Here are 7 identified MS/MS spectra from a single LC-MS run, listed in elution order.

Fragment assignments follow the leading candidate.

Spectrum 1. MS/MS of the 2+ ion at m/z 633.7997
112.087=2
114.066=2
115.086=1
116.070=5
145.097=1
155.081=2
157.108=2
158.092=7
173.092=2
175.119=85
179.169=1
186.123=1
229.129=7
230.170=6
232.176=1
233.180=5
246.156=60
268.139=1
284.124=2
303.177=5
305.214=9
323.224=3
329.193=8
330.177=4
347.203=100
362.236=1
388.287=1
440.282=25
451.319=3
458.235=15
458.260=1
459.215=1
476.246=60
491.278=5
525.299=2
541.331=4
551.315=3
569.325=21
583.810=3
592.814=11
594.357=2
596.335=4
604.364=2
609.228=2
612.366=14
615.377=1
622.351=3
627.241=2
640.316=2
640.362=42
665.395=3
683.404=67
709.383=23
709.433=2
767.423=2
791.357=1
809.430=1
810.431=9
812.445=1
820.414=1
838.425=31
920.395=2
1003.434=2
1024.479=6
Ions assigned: y1 at 175.119, y2 at 246.156, y3 at 347.203, y4 at 476.246, y5 at 627.241, b2 at 569.325, b3 at 640.362, b4 at 791.357, b5 at 920.395, y1-18 at 157.108, y1-17 at 158.092, y2-17 at 229.129, y3-18 at 329.193, y3-17 at 330.177, y4-18 at 458.235, y4-17 at 459.215, y5-18 at 609.228, b2-18 at 551.315, b3-18 at 622.351, b6-18 at 1003.434, a1 at 440.282, a2 at 541.331, a3 at 612.366, int. TA-28 at 145.097, int. TA-18 at 155.081, int. TA at 173.092, imm. R-17 at 112.087, intact tag at 305.214
Matches:
1) [+304.2071]-YTAC[+47.9847]ETAR | 90%
Modified residues: a TMTpro tag on the N-terminus and trioxidation on C4 | Intensity explained: 69% | Protein's organism: Homo sapiens | Precursor neutral mass: 1265.585 Da

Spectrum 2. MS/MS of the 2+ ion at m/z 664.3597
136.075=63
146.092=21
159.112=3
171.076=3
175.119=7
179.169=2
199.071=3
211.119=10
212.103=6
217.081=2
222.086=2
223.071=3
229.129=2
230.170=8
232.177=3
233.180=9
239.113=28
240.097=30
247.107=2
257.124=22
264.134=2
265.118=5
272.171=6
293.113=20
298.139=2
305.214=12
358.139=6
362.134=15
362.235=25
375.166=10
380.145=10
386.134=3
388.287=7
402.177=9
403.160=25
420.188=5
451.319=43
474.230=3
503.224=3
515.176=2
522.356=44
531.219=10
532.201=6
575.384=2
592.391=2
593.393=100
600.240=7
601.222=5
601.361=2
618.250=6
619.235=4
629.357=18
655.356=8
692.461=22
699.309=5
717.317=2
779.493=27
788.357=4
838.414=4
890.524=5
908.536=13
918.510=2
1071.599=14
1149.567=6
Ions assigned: y1 at 451.319, y2 at 522.356, y3 at 593.393, y4 at 692.461, y5 at 779.493, y6 at 908.536, y7 at 1071.599, b2 at 257.124, b3 at 420.188, y3-18 at 575.384, y6-18 at 890.524, b2-18 at 239.113, b2-17 at 240.097, b3-18 at 402.177, b3-17 at 403.160, b4-18 at 531.219, b4-17 at 532.201, b5-18 at 618.250, b5-17 at 619.235, b6-18 at 717.317, b7-18 at 788.357, a2 at 229.129, precursor-18(2+) at 655.356, int. ES-18 at 199.071, int. ES at 217.081, int. YE-28 at 265.118, int. YE at 293.113, int. YES-18 at 362.134, int. YES at 380.145, imm. Y at 136.075, intact tag at 305.214
Matches:
1) QQYESVAAK[+304.2071] | 99%
Modified residues: a TMTpro tag on K9 | Intensity explained: 74% | Protein's organism: Homo sapiens | Precursor neutral mass: 1326.705 Da

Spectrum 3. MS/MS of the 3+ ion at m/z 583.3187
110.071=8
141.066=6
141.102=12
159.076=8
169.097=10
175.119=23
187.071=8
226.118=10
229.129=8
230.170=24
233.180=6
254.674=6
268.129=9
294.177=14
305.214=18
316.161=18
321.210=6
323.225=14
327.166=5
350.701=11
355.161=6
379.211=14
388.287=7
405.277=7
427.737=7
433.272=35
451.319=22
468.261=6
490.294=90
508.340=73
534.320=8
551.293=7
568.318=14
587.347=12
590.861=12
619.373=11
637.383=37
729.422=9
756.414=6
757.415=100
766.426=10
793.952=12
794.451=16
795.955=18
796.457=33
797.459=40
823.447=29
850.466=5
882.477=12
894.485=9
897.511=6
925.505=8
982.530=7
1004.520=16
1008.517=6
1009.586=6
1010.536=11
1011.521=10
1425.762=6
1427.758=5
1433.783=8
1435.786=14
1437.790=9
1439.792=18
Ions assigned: y1 at 451.319, y2 at 508.340, y2(2+) at 254.674, y3 at 637.383, y4 at 766.426, y5 at 823.447, b1 at 433.272, b2 at 490.294, b3 at 587.347, b7 at 925.505, b8 at 982.530, y3-18 at 619.373, a1 at 405.277, a7 at 897.511, intact tag at 305.214
Matches:
1) [+304.2071]-QGPPGPSGEEGK[+304.2071] | 99%
Modified residues: a TMTpro tag on the N-terminus and a TMTpro tag on K12 | Intensity explained: 36% | Protein's organism: Homo sapiens | Precursor neutral mass: 1746.934 Da

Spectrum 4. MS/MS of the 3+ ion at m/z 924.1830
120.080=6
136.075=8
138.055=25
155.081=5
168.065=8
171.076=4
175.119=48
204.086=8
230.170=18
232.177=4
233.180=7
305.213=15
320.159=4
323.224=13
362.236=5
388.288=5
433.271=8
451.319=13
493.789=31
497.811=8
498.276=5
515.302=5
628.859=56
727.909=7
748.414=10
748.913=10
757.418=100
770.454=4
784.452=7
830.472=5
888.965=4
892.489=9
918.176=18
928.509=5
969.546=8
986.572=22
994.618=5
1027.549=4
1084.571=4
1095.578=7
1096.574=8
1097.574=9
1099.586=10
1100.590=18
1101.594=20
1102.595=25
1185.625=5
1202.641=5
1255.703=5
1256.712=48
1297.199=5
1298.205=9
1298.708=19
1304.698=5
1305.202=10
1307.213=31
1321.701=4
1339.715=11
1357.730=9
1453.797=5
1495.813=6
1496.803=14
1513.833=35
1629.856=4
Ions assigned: y1 at 175.119, y4 at 515.302, y9 at 986.572, y9(2+) at 493.789, y10 at 1101.594, y11 at 1202.641, y14 at 1513.833, y14(2+) at 757.418, b1 at 433.271, b3 at 994.618, b3(2+) at 497.811, b5 at 1256.712, b5(2+) at 628.859, b7(2+) at 727.909, b8(2+) at 784.452, b10(2+) at 892.489, b18(2+) at 1298.205, y4-17 at 498.276, y9-17 at 969.546, y10-17 at 1084.571, y11-17 at 1185.625, y12-17 at 1298.708, y14-18 at 1495.813, y14-17 at 1496.803, y14-18(2+) at 748.414, y14-17(2+) at 748.913, precursor-17(3+) at 918.176, imm. F at 120.080, intact tag at 305.213, y10 13C at 1102.595
Matches:
1) [+304.2071]-QK[+304.2071]EFDPTITDASLSLPSRR picked at isotope +1 | 99%
Modified residues: a TMTpro tag on the N-terminus and a TMTpro tag on K2 | Intensity explained: 66% | Protein's organism: Homo sapiens | Precursor neutral mass: 2769.527 Da (M+1 peak)

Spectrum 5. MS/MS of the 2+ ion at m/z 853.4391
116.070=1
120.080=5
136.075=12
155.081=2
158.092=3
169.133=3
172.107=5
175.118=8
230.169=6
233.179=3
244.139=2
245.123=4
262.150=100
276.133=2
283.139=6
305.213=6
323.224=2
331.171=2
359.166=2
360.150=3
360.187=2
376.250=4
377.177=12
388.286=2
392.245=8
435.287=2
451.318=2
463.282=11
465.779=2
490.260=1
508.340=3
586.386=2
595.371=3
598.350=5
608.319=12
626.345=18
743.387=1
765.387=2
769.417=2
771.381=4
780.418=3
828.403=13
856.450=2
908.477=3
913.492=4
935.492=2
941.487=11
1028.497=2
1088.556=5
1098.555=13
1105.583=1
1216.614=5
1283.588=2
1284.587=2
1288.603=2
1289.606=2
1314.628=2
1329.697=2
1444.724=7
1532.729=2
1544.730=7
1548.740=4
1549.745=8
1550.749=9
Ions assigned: y1 at 175.118, y2 at 262.150, y3 at 377.177, y4 at 490.260, y6 at 765.387, y8 at 935.492, y9 at 1098.555, y11 at 1314.628, b1 at 392.245, b3 at 608.319, b4 at 771.381, b5 at 828.403, b6 at 941.487, b7 at 1088.556, b8 at 1216.614, b9 at 1329.697, b10 at 1444.724, y1-17 at 158.092, y2-18 at 244.139, y2-17 at 245.123, y3-18 at 359.166, y3-17 at 360.150, a4 at 743.387, a6 at 913.492, int. FQ at 276.133, imm. F at 120.080, imm. Y at 136.075, intact tag at 305.213
Matches:
1) [+304.2071]-STDYGIFQIN[+0.9840]SR | 99%
Modified residues: a TMTpro tag on the N-terminus and deamidation on N10 | Intensity explained: 65% | Protein's organism: Homo sapiens | Precursor neutral mass: 1704.864 Da

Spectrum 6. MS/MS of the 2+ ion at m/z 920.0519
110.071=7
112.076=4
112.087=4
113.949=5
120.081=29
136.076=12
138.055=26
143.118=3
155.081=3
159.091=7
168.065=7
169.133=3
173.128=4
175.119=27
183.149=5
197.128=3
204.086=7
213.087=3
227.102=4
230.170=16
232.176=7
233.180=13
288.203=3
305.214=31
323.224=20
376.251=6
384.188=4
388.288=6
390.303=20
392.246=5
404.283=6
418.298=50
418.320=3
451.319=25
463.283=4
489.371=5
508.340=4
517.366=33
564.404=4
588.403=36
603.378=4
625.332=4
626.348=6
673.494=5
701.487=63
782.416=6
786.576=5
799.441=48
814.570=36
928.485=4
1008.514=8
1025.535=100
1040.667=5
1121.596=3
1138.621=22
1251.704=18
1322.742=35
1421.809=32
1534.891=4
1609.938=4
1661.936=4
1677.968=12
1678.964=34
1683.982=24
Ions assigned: y1 at 175.119, y2 at 288.203, y7 at 799.441, y8 at 928.485, y9 at 1025.535, y10 at 1138.621, y11 at 1251.704, y12 at 1322.742, y13 at 1421.809, b1 at 418.298, b2 at 517.366, b3 at 588.403, b4 at 701.487, b5 at 814.570, b7 at 1040.667, y7-17 at 782.416, y9-17 at 1008.514, y10-17 at 1121.596, b12-17 at 1534.891, a1 at 390.303, a2 at 489.371, a4 at 673.494, a5 at 786.576, int. PE at 227.102, int. PSAQ at 384.188, int. PSAQQL at 625.332, imm. R-17 at 112.087, intact tag at 305.214
Matches:
1) [+304.2071]-LVALIPEPSAQQLR | 99%
Modified residues: a TMTpro tag on the N-terminus | Intensity explained: 65% | Protein's organism: Homo sapiens | Precursor neutral mass: 1838.089 Da

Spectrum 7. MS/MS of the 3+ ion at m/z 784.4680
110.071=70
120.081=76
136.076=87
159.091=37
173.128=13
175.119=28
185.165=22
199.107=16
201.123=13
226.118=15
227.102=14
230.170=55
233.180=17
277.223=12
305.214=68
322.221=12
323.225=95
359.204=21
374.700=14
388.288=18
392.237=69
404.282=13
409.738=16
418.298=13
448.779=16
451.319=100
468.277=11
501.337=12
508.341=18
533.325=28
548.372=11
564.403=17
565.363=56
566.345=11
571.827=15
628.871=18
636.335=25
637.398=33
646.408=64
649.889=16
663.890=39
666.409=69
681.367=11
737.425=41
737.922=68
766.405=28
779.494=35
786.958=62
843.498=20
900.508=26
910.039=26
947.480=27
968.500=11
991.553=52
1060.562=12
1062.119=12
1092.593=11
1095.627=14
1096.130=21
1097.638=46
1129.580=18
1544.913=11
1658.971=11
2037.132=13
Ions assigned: y1 at 451.319, y2 at 508.341, y3 at 565.363, y4 at 666.409, y5 at 779.494, y14(2+) at 910.039, b1 at 418.298, b2 at 533.325, b4(2+) at 409.738, b7(2+) at 571.827, b9(2+) at 663.890, b10(2+) at 737.425, b11(2+) at 786.958, b12(2+) at 843.498, b5-17 at 900.508, imm. F at 120.081, intact tag at 305.214, b10(2+) 13C at 737.922
Matches:
1) [+304.2071]-LDQ[+0.9840]RVPQIAFVITGGK[+304.2071] | 99%
Modified residues: a TMTpro tag on the N-terminus, deamidation on Q3 and a TMTpro tag on K16 | Intensity explained: 40% | Protein's organism: Homo sapiens | Precursor neutral mass: 2350.382 Da

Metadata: The sample derives from Homo sapiens. The digestion used trypsin. The mass spectrometer used was Orbitrap Exploris 480, with HCD as the fragmentation method.